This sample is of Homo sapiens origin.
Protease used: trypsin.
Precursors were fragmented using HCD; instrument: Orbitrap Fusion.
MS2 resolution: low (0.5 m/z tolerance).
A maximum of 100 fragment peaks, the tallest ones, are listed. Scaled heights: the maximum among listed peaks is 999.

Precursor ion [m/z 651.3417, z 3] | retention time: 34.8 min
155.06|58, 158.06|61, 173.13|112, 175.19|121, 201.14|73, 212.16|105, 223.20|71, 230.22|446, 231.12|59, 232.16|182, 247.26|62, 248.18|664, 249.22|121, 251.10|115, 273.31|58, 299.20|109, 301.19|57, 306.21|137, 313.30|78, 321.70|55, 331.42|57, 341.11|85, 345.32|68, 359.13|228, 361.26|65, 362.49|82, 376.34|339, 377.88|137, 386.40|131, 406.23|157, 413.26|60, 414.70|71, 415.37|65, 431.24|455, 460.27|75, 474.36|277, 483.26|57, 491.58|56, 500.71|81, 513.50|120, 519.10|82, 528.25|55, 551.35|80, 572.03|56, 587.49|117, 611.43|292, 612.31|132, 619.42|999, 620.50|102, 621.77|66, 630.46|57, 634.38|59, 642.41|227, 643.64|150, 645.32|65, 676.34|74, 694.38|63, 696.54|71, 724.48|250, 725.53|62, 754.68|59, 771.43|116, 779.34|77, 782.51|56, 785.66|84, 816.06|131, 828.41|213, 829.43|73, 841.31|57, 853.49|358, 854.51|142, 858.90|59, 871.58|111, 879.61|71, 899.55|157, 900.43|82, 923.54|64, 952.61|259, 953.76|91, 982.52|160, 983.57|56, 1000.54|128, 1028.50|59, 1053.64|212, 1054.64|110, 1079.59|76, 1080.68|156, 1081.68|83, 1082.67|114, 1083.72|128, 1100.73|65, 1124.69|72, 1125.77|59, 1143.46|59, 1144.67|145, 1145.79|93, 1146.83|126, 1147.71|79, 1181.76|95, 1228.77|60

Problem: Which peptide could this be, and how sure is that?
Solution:
1) [TMT6plex]-SNPNEGATVEIHLEGR (very high, 99%)

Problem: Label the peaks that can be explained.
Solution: 175.19 (y1+), 232.16 (y2+), 306.21 (y5++), 361.26 (y3+), 413.26 (b2-H2O+), 431.24 (b2+), 474.36 (y4+), 500.71 (b8++), 611.43 (y5+), 612.31 (y5+ isotope), 642.41 (b4+), 724.48 (y6+), 725.53 (y6+ isotope), 771.43 (b5+), 828.41 (b6+), 829.43 (b6+ isotope), 853.49 (y7+), 854.51 (y7+ isotope), 899.55 (b7+), 900.43 (b7+ isotope), 952.61 (y8+), 953.76 (y8+ isotope), 982.52 (b8-H2O+), 1000.54 (b8+), 1053.64 (y9+), 1054.64 (y9+ isotope), 1124.69 (y10+), 1125.77 (y10+ isotope), 1181.76 (y11+), 1228.77 (b10+)

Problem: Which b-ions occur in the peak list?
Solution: b2, b4, b5, b6, b7, b8 and b10.

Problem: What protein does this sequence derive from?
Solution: Peptidyl-prolyl cis-trans isomerase FKBP5 (FKBP5, Q13451), residues 160 to 175.